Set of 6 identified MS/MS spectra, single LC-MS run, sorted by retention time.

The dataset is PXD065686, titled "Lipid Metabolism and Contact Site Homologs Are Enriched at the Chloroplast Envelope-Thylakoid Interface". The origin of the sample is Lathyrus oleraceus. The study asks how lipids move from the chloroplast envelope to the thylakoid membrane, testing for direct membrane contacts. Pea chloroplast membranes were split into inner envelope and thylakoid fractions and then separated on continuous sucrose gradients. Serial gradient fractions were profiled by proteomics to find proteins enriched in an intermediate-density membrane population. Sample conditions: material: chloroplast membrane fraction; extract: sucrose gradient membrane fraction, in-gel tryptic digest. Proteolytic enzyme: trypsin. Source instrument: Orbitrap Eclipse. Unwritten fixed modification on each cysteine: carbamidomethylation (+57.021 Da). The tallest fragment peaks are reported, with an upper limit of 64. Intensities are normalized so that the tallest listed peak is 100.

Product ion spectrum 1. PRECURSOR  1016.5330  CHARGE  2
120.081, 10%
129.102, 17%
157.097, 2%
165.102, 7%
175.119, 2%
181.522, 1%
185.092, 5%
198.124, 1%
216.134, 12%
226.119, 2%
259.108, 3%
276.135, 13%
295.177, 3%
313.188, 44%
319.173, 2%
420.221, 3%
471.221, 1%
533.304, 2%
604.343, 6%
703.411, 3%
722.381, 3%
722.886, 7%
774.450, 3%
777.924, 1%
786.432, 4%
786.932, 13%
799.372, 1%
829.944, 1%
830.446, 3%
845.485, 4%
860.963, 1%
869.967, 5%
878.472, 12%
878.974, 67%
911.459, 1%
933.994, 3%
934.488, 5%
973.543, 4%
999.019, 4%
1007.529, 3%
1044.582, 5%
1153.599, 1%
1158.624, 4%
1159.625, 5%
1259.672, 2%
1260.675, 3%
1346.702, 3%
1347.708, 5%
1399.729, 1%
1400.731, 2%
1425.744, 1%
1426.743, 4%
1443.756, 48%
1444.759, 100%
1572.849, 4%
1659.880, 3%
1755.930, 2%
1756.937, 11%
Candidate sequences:
1. FQPSKPSTNAQAAVALTSGR at M+1 99%
Elemental formula: C87H143N27O29
Backbone bonds with an ion: 17 of 19
Organism: Pisum sativum
Order not shown by the fragments: F1-Q2, S18-G19
Peak labels:
120.081, 10% immonium F
129.102, 17% n/a
157.097, 2% n/a
165.102, 7% n/a
175.119, 2% y1
181.522, 1% n/a
185.092, 5% n/a
198.124, 1% n/a
216.134, 12% n/a
226.119, 2% n/a
259.108, 3% b2-NH3
276.135, 13% b2
295.177, 3% int PSK-H2O
313.188, 44% int PSK
319.173, 2% y3
420.221, 3% y4
471.221, 1% int PSTNA
533.304, 2% y5
604.343, 6% y6
703.411, 3% y7
722.381, 3% y15^2
722.886, 7% y15^2 iso1
774.450, 3% y8
777.924, 1% n/a
786.432, 4% y16^2
786.932, 13% y16^2 iso1
799.372, 1% n/a
829.944, 1% y17^2
830.446, 3% y17^2 iso1
845.485, 4% y9
860.963, 1% n/a
869.967, 5% n/a
878.472, 12% y18^2
878.974, 67% y18^2 iso1
911.459, 1% n/a
933.994, 3% y19-NH3^2
934.488, 5% y19-NH3^2 iso1
973.543, 4% y10
999.019, 4% n/a
1007.529, 3% parent-NH3^2
1044.582, 5% y11
1153.599, 1% n/a
1158.624, 4% y12
1159.625, 5% y12 iso1
1259.672, 2% y13
1260.675, 3% y13 iso1
1346.702, 3% y14
1347.708, 5% y14 iso1
1399.729, 1% n/a
1400.731, 2% n/a
1425.744, 1% y15-H2O
1426.743, 4% y15-H2O iso1
1443.756, 48% y15
1444.759, 100% y15 iso1
1572.849, 4% n/a
1659.880, 3% n/a
1755.930, 2% y18
1756.937, 11% y18 iso1

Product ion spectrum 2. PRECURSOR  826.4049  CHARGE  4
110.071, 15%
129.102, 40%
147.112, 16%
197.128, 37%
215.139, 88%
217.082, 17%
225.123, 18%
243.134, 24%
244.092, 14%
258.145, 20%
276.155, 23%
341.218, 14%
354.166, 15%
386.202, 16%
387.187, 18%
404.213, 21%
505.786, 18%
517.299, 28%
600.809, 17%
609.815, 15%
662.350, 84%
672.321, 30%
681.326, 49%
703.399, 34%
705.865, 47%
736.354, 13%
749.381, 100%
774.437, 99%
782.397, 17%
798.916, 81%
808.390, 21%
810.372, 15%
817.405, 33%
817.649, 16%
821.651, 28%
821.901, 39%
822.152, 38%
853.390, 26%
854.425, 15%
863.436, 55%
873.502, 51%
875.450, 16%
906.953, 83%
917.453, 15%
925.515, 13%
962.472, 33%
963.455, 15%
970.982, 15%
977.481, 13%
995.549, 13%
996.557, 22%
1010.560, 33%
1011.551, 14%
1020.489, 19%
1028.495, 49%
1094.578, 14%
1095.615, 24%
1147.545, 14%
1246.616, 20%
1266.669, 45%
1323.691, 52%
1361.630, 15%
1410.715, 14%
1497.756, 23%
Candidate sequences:
1. ELESSKKDETVDQSEVSSPSEHVASVIQEK at M+1 99%
Elemental formula: C137H225N37O57
Backbone bonds with an ion: 20 of 29
Organism: Pisum sativum
Order not shown by the fragments: E1-L2, S4-D8, E9-T10, P19-E21, S25-V26
Peak labels:
110.071, 15% immonium H
129.102, 40% y1-H2O
147.112, 16% y1
197.128, 37% n/a
215.139, 88% a2
217.082, 17% int ES
225.123, 18% b2-H2O
243.134, 24% b2
244.092, 14% int DQ
258.145, 20% y2-H2O
276.155, 23% y2
341.218, 14% int VIQ
354.166, 15% b3-H2O
386.202, 16% y3-H2O
387.187, 18% y3-NH3
404.213, 21% y3
505.786, 18% y9^2
517.299, 28% y4
600.809, 17% n/a
609.815, 15% n/a
662.350, 84% y12^2
672.321, 30% b12-H2O^2
681.326, 49% b12^2
703.399, 34% y6
705.865, 47% y13^2
736.354, 13% b13-H2O^2
749.381, 100% y14^2
774.437, 99% y7
782.397, 17% n/a
798.916, 81% y15^2
808.390, 21% n/a
810.372, 15% b22^3
817.405, 33% n/a
817.649, 16% n/a
821.651, 28% parent-H2O^4
821.901, 39% parent-NH3^4
822.152, 38% parent-NH3^4 iso1
853.390, 26% b15^2
854.425, 15% y16-H2O^2
863.436, 55% y16^2
873.502, 51% y8
875.450, 16% n/a
906.953, 83% y17^2
917.453, 15% b8
925.515, 13% n/a
962.472, 33% y18-NH3^2
963.455, 15% n/a
970.982, 15% y18^2
977.481, 13% y27^3
995.549, 13% n/a
996.557, 22% n/a
1010.560, 33% y9
1011.551, 14% n/a
1020.489, 19% y28^3
1028.495, 49% y19^2
1094.578, 14% n/a
1095.615, 24% n/a
1147.545, 14% b10
1246.616, 20% b11
1266.669, 45% n/a
1323.691, 52% y12
1361.630, 15% n/a
1410.715, 14% y13
1497.756, 23% y14

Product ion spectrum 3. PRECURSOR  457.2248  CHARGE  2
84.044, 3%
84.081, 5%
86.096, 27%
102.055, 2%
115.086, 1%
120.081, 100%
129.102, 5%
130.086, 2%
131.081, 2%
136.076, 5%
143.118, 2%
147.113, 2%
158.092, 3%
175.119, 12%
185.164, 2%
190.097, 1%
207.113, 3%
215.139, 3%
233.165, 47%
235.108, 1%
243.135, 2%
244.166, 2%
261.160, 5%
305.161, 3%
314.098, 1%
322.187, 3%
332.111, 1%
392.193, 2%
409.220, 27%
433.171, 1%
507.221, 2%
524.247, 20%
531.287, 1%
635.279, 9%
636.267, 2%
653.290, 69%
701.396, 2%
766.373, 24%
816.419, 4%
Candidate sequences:
1. FLEN(+0.98)SFR 99%
Elemental formula: C42H60N10O13
Backbone bonds with an ion: 6 of 6
Organism: Pisum sativum
Order not shown by the fragments: none
Peak labels:
84.044, 3% immonium E-H2O
84.081, 5% n/a
86.096, 27% immonium L/I
102.055, 2% immonium E
115.086, 1% n/a
120.081, 100% immonium F
129.102, 5% n/a
130.086, 2% n/a
131.081, 2% n/a
136.076, 5% n/a
143.118, 2% n/a
147.113, 2% n/a
158.092, 3% y1-NH3
175.119, 12% y1
185.164, 2% n/a
190.097, 1% n/a
207.113, 3% int SF-CO
215.139, 3% int LE-CO
233.165, 47% a2
235.108, 1% int SF
243.135, 2% int LE
244.166, 2% n/a
261.160, 5% b2
305.161, 3% y2-NH3
314.098, 1% int EN(+0.98)S-H2O
322.187, 3% y2
332.111, 1% int EN(+0.98)S
392.193, 2% y3-NH3
409.220, 27% y3
433.171, 1% n/a
507.221, 2% y4-NH3
524.247, 20% y4
531.287, 1% n/a
635.279, 9% y5-H2O
636.267, 2% y5-NH3
653.290, 69% y5
701.396, 2% n/a
766.373, 24% y6
816.419, 4% n/a

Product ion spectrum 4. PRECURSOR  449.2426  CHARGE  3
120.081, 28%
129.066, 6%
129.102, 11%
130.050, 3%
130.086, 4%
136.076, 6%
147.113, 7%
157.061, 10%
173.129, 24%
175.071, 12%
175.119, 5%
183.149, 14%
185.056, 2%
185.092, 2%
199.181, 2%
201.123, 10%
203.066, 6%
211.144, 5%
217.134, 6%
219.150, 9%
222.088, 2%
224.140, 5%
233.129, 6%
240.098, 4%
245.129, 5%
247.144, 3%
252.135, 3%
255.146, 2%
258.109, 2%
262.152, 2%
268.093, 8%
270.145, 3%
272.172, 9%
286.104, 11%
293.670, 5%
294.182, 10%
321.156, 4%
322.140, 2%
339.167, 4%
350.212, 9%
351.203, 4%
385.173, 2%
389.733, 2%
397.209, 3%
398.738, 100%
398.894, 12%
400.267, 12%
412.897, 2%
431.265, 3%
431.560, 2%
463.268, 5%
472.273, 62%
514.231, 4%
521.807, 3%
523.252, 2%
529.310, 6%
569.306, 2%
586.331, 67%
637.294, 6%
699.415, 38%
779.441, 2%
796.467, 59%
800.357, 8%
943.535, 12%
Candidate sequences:
1. N(+0.98)STVFPLGEKPR 98%
Elemental formula: C60H96N16O19
Backbone bonds with an ion: 10 of 11
Organism: Pisum sativum
Order not shown by the fragments: N1-S2
Peak labels:
120.081, 28% immonium F
129.066, 6% n/a
129.102, 11% n/a
130.050, 3% n/a
130.086, 4% n/a
136.076, 6% n/a
147.113, 7% n/a
157.061, 10% n/a
173.129, 24% int TV-CO
175.071, 12% a2
175.119, 5% y1
183.149, 14% int PL-CO
185.056, 2% b2-H2O
185.092, 2% n/a
199.181, 2% n/a
201.123, 10% int TV
203.066, 6% b2
211.144, 5% int PL
217.134, 6% int FP-CO
219.150, 9% int VF-CO
222.088, 2% n/a
224.140, 5% n/a
233.129, 6% n/a
240.098, 4% n/a
245.129, 5% int FP
247.144, 3% int VF
252.135, 3% n/a
255.146, 2% y2-NH3
258.109, 2% n/a
262.152, 2% n/a
268.093, 8% n/a
270.145, 3% n/a
272.172, 9% y2
286.104, 11% b3-H2O
293.670, 5% y5^2
294.182, 10% n/a
321.156, 4% n/a
322.140, 2% n/a
339.167, 4% n/a
350.212, 9% y6^2
351.203, 4% n/a
385.173, 2% b4-H2O
389.733, 2% y7-H2O^2
397.209, 3% int PLGE
398.738, 100% y7^2
398.894, 12% n/a
400.267, 12% y3
412.897, 2% n/a
431.265, 3% n/a
431.560, 2% n/a
463.268, 5% y8-H2O^2
472.273, 62% y8^2
514.231, 4% n/a
521.807, 3% y9^2
523.252, 2% n/a
529.310, 6% y4
569.306, 2% y5-NH3
586.331, 67% y5
637.294, 6% n/a
699.415, 38% y6
779.441, 2% y7-NH3
796.467, 59% y7
800.357, 8% n/a
943.535, 12% y8

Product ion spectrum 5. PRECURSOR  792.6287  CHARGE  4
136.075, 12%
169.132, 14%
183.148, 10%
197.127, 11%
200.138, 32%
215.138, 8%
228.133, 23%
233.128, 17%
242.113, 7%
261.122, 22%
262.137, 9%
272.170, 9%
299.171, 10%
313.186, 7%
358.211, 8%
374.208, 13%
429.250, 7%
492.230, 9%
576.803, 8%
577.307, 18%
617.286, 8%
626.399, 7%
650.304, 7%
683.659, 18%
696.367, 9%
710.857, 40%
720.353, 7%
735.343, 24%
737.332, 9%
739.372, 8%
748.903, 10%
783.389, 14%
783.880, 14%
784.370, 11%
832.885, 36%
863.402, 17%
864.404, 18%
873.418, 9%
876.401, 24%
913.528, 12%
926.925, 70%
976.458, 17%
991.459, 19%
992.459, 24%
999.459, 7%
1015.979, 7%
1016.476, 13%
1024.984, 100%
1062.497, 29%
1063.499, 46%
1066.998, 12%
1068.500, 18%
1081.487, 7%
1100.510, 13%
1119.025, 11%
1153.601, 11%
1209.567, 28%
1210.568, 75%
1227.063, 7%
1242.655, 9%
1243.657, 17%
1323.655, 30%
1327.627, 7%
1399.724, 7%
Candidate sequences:
1. NLAQSTVSETSPVTSPESSREEISSATEDK at M+1 99%
Elemental formula: C128H212N36O57
Backbone bonds with an ion: 14 of 29
Organism: Pisum sativum
Order not shown by the fragments: N1-L2, Q4-V7, S8-E9, P16-I23, S25-A26, T27-E28, D29-K30
Peak labels:
136.075, 12% n/a
169.132, 14% int PV-CO
183.148, 10% n/a
197.127, 11% int PV
200.138, 32% a2
215.138, 8% n/a
228.133, 23% b2
233.128, 17% n/a
242.113, 7% n/a
261.122, 22% n/a
262.137, 9% y2
272.170, 9% n/a
299.171, 10% b3
313.186, 7% int LAQ
358.211, 8% n/a
374.208, 13% n/a
429.250, 7% n/a
492.230, 9% y4
576.803, 8% n/a
577.307, 18% n/a
617.286, 8% n/a
626.399, 7% n/a
650.304, 7% y6
683.659, 18% y19^3
696.367, 9% b7-H2O
710.857, 40% n/a
720.353, 7% n/a
735.343, 24% n/a
737.332, 9% y7
739.372, 8% n/a
748.903, 10% n/a
783.389, 14% n/a
783.880, 14% n/a
784.370, 11% n/a
832.885, 36% y15^2
863.402, 17% n/a
864.404, 18% n/a
873.418, 9% n/a
876.401, 24% y16^2
913.528, 12% n/a
926.925, 70% y17^2
976.458, 17% y18^2
991.459, 19% n/a
992.459, 24% n/a
999.459, 7% n/a
1015.979, 7% y19-H2O^2
1016.476, 13% y19-NH3^2
1024.984, 100% y19^2
1062.497, 29% n/a
1063.499, 46% n/a
1066.998, 12% n/a
1068.500, 18% y20^2
1081.487, 7% n/a
1100.510, 13% n/a
1119.025, 11% y21^2
1153.601, 11% n/a
1209.567, 28% n/a
1210.568, 75% n/a
1227.063, 7% y23^2
1242.655, 9% n/a
1243.657, 17% n/a
1323.655, 30% n/a
1327.627, 7% n/a
1399.724, 7% n/a

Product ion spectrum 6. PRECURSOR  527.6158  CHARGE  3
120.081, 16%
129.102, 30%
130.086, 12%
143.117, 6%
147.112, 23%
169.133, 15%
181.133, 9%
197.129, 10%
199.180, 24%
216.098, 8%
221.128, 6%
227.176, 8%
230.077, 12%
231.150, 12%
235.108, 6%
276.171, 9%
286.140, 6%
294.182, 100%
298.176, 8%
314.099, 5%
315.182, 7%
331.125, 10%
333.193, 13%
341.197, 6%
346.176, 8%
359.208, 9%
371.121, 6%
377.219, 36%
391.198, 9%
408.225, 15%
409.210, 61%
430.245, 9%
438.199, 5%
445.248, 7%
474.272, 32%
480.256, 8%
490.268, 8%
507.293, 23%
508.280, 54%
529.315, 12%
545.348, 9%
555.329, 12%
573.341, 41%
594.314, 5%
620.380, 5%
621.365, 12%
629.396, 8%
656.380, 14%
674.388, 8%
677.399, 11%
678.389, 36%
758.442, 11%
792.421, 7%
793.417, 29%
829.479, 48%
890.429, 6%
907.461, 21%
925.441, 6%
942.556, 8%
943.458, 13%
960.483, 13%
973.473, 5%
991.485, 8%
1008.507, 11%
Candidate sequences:
1. KTFPVTNDGLVN(+0.98)FK 95%
Elemental formula: C73H113N17O22
Backbone bonds with an ion: 11 of 13
Organism: Pisum sativum
Order not shown by the fragments: K1-F3
Peak labels:
120.081, 16% immonium F
129.102, 30% y1-H2O
130.086, 12% y1-NH3
143.117, 6% n/a
147.112, 23% y1
169.133, 15% int PV-CO
181.133, 9% n/a
197.129, 10% int PV
199.180, 24% n/a
216.098, 8% int TN
221.128, 6% n/a
227.176, 8% n/a
230.077, 12% int ND
231.150, 12% n/a
235.108, 6% n/a
276.171, 9% y2-H2O
286.140, 6% int DGL
294.182, 100% y2
298.176, 8% int PVT
314.099, 5% n/a
315.182, 7% n/a
331.125, 10% int TND
333.193, 13% n/a
341.197, 6% n/a
346.176, 8% int TFP
359.208, 9% b3-H2O
371.121, 6% n/a
377.219, 36% b3
391.198, 9% y3-H2O
408.225, 15% n/a
409.210, 61% y3
430.245, 9% n/a
438.199, 5% n/a
445.248, 7% int TFPV
474.272, 32% b4
480.256, 8% n/a
490.268, 8% y4-H2O
507.293, 23% n/a
508.280, 54% y4
529.315, 12% n/a
545.348, 9% a5
555.329, 12% b5-H2O
573.341, 41% b5
594.314, 5% n/a
620.380, 5% n/a
621.365, 12% y5
629.396, 8% n/a
656.380, 14% b6-H2O
674.388, 8% b6
677.399, 11% n/a
678.389, 36% y6
758.442, 11% n/a
792.421, 7% n/a
793.417, 29% y7
829.479, 48% n/a
890.429, 6% y8-NH3
907.461, 21% y8
925.441, 6% n/a
942.556, 8% n/a
943.458, 13% b9-NH3
960.483, 13% b9
973.473, 5% n/a
991.485, 8% y9-NH3
1008.507, 11% y9